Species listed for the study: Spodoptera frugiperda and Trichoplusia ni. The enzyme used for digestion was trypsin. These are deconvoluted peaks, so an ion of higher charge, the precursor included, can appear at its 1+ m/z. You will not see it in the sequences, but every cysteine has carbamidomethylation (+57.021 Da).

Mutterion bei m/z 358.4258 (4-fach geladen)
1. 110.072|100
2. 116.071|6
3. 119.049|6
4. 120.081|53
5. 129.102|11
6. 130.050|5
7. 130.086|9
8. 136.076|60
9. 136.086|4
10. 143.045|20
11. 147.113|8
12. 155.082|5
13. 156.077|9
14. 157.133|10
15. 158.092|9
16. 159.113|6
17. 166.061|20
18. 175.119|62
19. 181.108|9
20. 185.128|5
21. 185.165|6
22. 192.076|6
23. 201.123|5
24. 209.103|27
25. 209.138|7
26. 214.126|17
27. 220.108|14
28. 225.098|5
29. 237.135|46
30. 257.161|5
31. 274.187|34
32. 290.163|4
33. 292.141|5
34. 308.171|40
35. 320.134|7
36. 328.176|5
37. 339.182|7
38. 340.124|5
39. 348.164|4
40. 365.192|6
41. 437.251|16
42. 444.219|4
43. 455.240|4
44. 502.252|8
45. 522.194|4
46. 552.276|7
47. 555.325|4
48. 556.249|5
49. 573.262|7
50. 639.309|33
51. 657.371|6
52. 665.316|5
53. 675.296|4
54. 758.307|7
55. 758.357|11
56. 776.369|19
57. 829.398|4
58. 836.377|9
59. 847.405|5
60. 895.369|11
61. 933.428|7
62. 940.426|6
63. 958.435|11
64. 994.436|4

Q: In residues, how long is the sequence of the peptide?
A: The peptide has 12 residues.

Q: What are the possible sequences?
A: VHAFEAHSDYVR (0.99)

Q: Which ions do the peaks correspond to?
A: 110.072 Imm-H, 120.081 Imm-F, 136.076 Imm-Y, 158.092 y1-NH3, 175.119 y1, 181.108 internal HA-CO, 209.103 internal HA, 209.138 a2, 225.098 internal HS, 237.135 b2, 257.161 y2-NH3, 274.187 y2, 290.163 b3-H2O, 308.171 b3, 340.124 internal HSD, 437.251 y3, 455.240 b4, 552.276 y4, 639.309 y5, 758.357 y6-H2O, 776.369 y6, 829.398 y7-H2O, 847.405 y7, 958.435 y8-H2O, 994.436 b9